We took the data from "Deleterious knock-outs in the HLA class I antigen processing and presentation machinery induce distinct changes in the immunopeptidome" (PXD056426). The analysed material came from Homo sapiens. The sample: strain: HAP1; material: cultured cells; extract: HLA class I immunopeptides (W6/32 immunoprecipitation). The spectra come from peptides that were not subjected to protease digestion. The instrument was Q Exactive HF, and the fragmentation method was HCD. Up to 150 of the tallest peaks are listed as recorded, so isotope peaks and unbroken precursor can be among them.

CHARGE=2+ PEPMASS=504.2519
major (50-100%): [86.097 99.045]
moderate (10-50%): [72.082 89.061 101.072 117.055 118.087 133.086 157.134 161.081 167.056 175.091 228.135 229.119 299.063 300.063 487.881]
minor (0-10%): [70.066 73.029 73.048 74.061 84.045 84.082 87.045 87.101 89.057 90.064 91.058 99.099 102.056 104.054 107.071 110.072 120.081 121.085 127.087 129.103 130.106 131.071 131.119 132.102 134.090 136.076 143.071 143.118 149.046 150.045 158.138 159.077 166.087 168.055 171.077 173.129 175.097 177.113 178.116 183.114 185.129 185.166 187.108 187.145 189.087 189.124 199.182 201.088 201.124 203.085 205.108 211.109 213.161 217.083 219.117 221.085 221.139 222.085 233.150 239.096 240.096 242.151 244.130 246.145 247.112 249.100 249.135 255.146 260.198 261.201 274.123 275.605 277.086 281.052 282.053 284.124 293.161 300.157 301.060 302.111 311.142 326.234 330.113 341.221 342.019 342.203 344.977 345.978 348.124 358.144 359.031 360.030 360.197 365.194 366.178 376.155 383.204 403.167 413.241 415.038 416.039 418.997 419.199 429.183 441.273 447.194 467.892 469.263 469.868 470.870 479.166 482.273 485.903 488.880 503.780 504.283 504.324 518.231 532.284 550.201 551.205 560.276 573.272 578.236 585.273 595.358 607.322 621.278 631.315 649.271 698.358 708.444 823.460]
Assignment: AMAEM[+15.9949]VLQV
Probability: 99%
Alternative assignments: none found
Mods: oxidation on M5 | Chemical formula: C42H74N10O14S2 | Calculated monoisotopic mass: 1006.4827 Da | Precursor mass error: +6.5 ppm | Intensity explained: 24% | From protein: Condensin complex subunit 1 (NCAPD2, Q15021) | Observed mass: 1006.489 Da | Residues whose order the peaks leave open: A1-M2
Peak labels: 118.087 y1; 246.145 y2; 203.085 b2; 274.123 b3; 403.167 b4; 550.201 b5; 649.271 b6; 228.135 y2-H2O; 229.119 y2-NH3; 341.221 y3-H2O; 342.203 y3-NH3; 441.273 y4-NH3; 585.273 b6-CH4SO; 698.358 b7-CH4SO; 175.091 a2; 621.278 a6; 72.082 V immonium; 84.045 E-H2O immonium; 86.097 L/I immonium; 101.072 Q immonium; 102.056 E immonium; 104.054 M immonium; 87.101 L/I immonium iso1; 551.205 b5 iso1